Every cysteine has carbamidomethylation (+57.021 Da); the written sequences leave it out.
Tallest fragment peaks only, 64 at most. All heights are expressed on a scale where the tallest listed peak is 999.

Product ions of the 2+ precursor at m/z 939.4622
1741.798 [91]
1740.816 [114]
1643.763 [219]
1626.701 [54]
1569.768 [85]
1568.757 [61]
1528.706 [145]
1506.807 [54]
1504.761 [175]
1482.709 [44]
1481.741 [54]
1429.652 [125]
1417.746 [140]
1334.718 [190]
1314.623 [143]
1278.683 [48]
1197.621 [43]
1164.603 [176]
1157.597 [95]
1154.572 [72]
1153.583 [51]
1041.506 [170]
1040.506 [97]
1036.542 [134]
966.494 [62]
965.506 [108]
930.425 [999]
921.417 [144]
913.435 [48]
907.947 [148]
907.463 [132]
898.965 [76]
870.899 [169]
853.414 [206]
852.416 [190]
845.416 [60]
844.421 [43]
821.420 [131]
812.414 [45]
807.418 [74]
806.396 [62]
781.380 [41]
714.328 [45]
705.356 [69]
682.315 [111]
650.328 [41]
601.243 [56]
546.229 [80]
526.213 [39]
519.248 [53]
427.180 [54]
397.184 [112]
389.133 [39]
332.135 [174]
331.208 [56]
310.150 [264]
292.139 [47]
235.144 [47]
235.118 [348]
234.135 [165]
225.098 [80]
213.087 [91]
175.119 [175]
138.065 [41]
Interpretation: TAHSM[Oxidation]GIQAIAVYSAADR, 99%
PTMs: oxidation on M5; Elemental formula: C79H128N24O27S; Monoisotopic mass: 1876.9101 Da; Precursor mass error: -0.2 ppm; Cleavages seen: 13 of 17; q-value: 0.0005; Stretches of unproven order: T1-A2, S14-D17
Peak annotations:
y1 175.119
b3-18 292.139
b3 310.150
b4 397.184
y5 519.248
b5-18 526.213
b6 601.243
b7-64 650.328
y6 682.315
b7 714.328
y7 781.380
y16-64^2 821.420
y16-18^2 844.421
y8 852.416
y16^2 853.414
p-64^2 907.463
b9 913.435
y9 965.506
y10 1036.542
y11 1164.603
y13 1334.718
y14-64 1417.746
b14-17 1429.652
y14 1481.741
y15 1568.757
y15 isotope 1569.768

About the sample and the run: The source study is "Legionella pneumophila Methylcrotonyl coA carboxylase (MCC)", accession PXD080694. The study's record names Legionella pneumophila subsp. pneumophila and Legionella pneumophila subsp. pneumophila str. Philadelphia 1. Endogenous methylcrotonyl-CoA carboxylase from Legionella pneumophila was purified by affinity chromatography and resolved by SDS-PAGE. Excised gel bands were analysed by mass spectrometry to confirm the protein components identified in the cryo-EM structure. Recorded for this sample: strain: Philadelphia 1 (ATCC 33152); extract: StrepXT affinity purification, SDS-PAGE gel band. Proteins were subjected to digestion with trypsin. The spectra were recorded on Orbitrap Exploris 240.